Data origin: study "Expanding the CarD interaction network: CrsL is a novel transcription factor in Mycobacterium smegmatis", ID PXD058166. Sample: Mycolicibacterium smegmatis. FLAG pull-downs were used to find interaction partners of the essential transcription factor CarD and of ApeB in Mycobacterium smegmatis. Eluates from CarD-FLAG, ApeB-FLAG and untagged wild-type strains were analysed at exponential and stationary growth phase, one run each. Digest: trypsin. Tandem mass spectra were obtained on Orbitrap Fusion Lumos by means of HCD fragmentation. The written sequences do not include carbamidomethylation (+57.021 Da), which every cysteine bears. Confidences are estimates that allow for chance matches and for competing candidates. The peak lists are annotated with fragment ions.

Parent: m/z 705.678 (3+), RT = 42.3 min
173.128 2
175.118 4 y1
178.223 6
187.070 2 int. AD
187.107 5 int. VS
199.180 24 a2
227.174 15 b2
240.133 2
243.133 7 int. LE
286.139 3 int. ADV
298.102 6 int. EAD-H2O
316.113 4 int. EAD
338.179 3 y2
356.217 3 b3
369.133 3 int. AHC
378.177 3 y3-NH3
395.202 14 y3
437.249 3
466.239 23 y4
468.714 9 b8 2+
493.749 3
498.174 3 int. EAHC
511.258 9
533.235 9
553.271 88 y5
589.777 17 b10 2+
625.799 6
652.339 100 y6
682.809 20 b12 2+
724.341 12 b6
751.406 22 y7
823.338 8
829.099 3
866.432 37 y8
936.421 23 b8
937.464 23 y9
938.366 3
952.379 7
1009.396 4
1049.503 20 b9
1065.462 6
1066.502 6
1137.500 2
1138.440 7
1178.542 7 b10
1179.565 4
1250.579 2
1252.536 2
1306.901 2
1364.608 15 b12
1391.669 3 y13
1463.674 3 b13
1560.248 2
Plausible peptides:
1. LLEAHCPDLEADVVSAGYR 99%
Mods: only the fixed ones
Calculated mass: 2114.0103 Da
Cleavages seen: 14 of 18
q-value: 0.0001
Protein match: ESX-1 secretion system protein EccE1 (eccE1, A0QNL0)